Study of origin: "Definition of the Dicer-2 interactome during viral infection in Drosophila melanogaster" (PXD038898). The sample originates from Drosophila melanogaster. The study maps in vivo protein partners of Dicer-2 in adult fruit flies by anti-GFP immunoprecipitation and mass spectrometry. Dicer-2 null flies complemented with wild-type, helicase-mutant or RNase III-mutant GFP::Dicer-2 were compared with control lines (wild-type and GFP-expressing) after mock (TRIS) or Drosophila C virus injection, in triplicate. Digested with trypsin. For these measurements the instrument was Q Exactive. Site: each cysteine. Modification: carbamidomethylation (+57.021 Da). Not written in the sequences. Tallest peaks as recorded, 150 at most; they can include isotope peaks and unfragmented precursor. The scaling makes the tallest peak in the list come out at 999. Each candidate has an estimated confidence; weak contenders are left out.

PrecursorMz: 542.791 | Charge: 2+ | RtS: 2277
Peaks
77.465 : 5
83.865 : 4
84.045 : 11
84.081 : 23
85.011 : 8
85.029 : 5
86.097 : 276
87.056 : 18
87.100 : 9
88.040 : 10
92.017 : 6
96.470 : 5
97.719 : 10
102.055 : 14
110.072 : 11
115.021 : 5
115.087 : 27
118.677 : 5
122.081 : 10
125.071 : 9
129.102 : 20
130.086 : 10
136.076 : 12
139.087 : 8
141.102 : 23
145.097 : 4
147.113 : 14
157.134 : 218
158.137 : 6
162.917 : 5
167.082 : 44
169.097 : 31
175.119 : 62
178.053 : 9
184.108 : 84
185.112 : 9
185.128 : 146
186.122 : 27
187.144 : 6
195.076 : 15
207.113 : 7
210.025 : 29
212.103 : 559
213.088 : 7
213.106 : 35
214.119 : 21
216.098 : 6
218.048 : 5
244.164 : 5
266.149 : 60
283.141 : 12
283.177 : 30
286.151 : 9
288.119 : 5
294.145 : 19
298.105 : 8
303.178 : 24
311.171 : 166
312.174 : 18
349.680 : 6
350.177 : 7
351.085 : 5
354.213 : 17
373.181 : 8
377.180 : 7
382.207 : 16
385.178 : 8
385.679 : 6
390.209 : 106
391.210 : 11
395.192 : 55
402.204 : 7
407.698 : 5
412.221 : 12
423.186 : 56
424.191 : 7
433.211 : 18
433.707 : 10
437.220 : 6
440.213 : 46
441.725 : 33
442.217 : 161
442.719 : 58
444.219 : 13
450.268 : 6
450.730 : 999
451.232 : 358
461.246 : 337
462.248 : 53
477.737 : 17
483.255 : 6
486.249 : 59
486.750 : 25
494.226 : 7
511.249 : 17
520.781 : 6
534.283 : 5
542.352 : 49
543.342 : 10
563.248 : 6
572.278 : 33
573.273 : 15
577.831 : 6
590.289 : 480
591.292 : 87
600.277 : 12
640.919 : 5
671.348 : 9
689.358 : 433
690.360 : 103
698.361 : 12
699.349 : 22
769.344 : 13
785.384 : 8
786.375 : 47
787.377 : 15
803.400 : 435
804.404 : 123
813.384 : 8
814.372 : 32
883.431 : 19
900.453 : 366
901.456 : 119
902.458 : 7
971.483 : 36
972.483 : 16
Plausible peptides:
1. IAPNVEASQR - 99%
Elemental formula: C45H77N15O16
Share of listed intensity explained: 88%
Cleavages seen: 9 of 9
Taxon: Drosophila melanogaster
Precursor neutral mass: 1083.567 Da
Fragment assignments: [(84.045, "imm E-H2O"), (86.097, "imm L/I"), (87.056, "imm N"), (87.100, "imm L/I M+1"), (102.055, "imm E"), (141.102, "int. AP-CO"), (157.134, "a2"), (158.137, "a2 M+1"), (169.097, "int. AP"), (175.119, "y1"), (184.108, "int. PN-CO"), (185.112, "int. PN-CO M+1"), (185.128, "b2"), (186.122, "int. NV-CO"), (212.103, "int. PN"), (213.106, "int. PN M+1"), (214.119, "int. NV"), (216.098, "int. SQ"), (283.141, "int. APN"), (286.151, "y2-NH3"), (288.119, "int. EAS"), (303.178, "y2"), (311.171, "int. PNV"), (312.174, "int. PNV M+1"), (373.181, "y3-NH3"), (382.207, "int. APNV"), (390.209, "y3"), (391.210, "y3 M+1"), (402.204, "y7²⁺"), (440.213, "int. PNVE"), (441.725, "y8-H2O²⁺"), (442.217, "y8-NH3²⁺"), (442.719, "y8-NH3²⁺ M+1"), (444.219, "y4-NH3"), (450.730, "y8²⁺"), (451.232, "y8²⁺ M+1"), (461.246, "y4"), (462.248, "y4 M+1"), (477.737, "y9-NH3²⁺"), (486.249, "y9²⁺"), (486.750, "y9²⁺ M+1"), (511.249, "int. PNVEA"), (534.283, "parent-NH3²⁺"), (572.278, "y5-H2O"), (590.289, "y5"), (591.292, "y5 M+1"), (671.348, "y6-H2O"), (689.358, "y6"), (690.360, "y6 M+1"), (785.384, "y7-H2O"), (786.375, "y7-NH3"), (787.377, "y7-NH3 M+1"), (803.400, "y7"), (804.404, "y7 M+1"), (883.431, "y8-NH3"), (900.453, "y8"), (901.456, "y8 M+1"), (902.458, "y8 M+2"), (971.483, "y9"), (972.483, "y9 M+1")]